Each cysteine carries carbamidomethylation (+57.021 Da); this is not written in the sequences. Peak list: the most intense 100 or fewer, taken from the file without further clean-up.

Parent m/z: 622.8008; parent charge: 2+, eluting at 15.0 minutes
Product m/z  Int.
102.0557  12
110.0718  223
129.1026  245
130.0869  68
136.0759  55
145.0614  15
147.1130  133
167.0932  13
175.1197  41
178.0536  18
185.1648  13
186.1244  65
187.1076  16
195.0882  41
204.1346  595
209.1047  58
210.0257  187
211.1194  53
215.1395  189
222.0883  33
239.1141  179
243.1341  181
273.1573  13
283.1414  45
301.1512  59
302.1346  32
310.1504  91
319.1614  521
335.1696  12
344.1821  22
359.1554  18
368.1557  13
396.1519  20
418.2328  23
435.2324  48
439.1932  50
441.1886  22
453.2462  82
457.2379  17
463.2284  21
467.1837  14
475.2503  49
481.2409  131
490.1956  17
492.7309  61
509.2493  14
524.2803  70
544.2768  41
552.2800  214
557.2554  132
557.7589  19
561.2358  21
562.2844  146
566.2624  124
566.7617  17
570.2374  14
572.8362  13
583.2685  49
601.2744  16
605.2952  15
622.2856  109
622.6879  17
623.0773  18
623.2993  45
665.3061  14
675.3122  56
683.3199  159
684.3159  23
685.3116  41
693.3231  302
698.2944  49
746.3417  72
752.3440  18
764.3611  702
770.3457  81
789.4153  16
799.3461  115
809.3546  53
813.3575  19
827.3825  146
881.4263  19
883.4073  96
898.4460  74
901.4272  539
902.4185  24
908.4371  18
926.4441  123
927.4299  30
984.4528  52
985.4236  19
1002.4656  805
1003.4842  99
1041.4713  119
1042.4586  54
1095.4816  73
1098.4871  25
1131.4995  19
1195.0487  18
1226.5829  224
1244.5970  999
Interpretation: IETHAMSGVN[+0.9840]GK
Est. probability: 99%
Chemical formula: C51H85N15O19S
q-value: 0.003
Source protein: Peptidase S8 and S53 subtilisin kexin sedolisin, putative (ACA1_223330, L8GSQ9)
Neutral mass: 1243.587 Da
Order not fixed by the main ion series: none
Matched peaks:
- 102.0557: immonium E
- 110.0718: immonium H
- 129.1026: y1-H2O
- 130.0869: y1-NH3
- 145.0614: int SG
- 147.1130: y1
- 186.1244: y2-H2O
- 187.1076: y2-NH3
- 204.1346: y2
- 209.1047: int HA
- 211.1194: int TH-CO
- 215.1395: a2
- 239.1141: int TH
- 243.1341: b2
- 301.1512: y3-H2O
- 302.1346: y3-NH3
- 310.1504: int THA
- 319.1614: y3
- 344.1821: b3
- 359.1554: int SGVN[+0.9840]
- 368.1557: int ETH
- 418.2328: y4
- 439.1932: int ETHA
- 441.1886: int THAM
- 453.2462: a4
- 463.2284: b4-H2O
- 475.2503: y5
- 481.2409: b4
- 492.7309: y10-H2O++
- 524.2803: a5
- 544.2768: y6-H2O
- 552.2800: b5
- 557.2554: y11-H2O++
- 557.7589: y11-H2O++ 13C
- 562.2844: y6
- 566.2624: y11++
- 566.7617: y11++ 13C
- 665.3061: b6-H2O
- 675.3122: y7-H2O
- 683.3199: b6
- 693.3231: y7
- 746.3417: y8-H2O
- 752.3440: b7-H2O
- 764.3611: y8
- 770.3457: b7
- 809.3546: b8-H2O
- 827.3825: b8
- 883.4073: y9-H2O
- 898.4460: a9
- 901.4272: y9
- 908.4371: b9-H2O
- 926.4441: b9
- 984.4528: y10-H2O
- 1002.4656: y10
- 1041.4713: b10
- 1098.4871: b11
- 1131.4995: y11
- 1244.5970: p

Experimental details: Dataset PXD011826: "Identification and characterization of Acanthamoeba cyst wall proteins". Source species: Acanthamoeba castellanii str. Neff. Experimental condition: strain: Neff; material: purified mature cyst walls. The digesting enzyme was trypsin.